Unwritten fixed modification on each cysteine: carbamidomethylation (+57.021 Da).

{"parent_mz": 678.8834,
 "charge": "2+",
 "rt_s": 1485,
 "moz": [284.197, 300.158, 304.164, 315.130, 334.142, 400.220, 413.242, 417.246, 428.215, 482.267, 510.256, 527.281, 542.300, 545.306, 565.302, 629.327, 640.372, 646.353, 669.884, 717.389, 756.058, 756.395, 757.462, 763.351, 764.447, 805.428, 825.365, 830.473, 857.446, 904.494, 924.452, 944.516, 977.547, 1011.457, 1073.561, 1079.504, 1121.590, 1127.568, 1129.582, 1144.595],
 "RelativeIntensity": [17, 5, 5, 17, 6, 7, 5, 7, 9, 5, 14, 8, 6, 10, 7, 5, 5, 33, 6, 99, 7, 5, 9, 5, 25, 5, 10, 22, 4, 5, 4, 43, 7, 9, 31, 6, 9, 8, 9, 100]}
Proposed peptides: {"LVAENIATQLER": "90%"}
Modified residues: none
Chemical formula: C58H101N17O20
Monoisotopic mass: 1355.7409 Da
Explained intensity: 75%
Protein: Small ribosomal subunit protein uS3 (rpsC, Q1D769)
Position in protein: 114-125
Precursor neutral mass: 1355.752 Da
Cleavage: one end was not made by the enzyme
Fragment annotation: 304.164: y2, 417.246: y3, 545.306: y4, 646.353: y5, 717.389: y6, 830.473: y7, 944.516: y8, 1073.561: y9, 1144.595: y10, 284.197: b3, 413.242: b4, 527.281: b5, 640.372: b6, 400.220: y3-NH3, 629.327: y5-NH3, 1127.568: y10-NH3, 510.256: b5-NH3, 300.158: VAE internal, 315.130: AEN internal, 428.215: AENI internal

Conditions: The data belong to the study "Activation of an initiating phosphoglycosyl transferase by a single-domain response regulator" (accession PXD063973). Sampled organism(s): Myxococcus xanthus DK 1622. Sample conditions: strain: DK1622 background; material: cells. Proteolysis: trypsin. The instrument was Orbitrap Exploris 480, and the fragmentation method was HCD.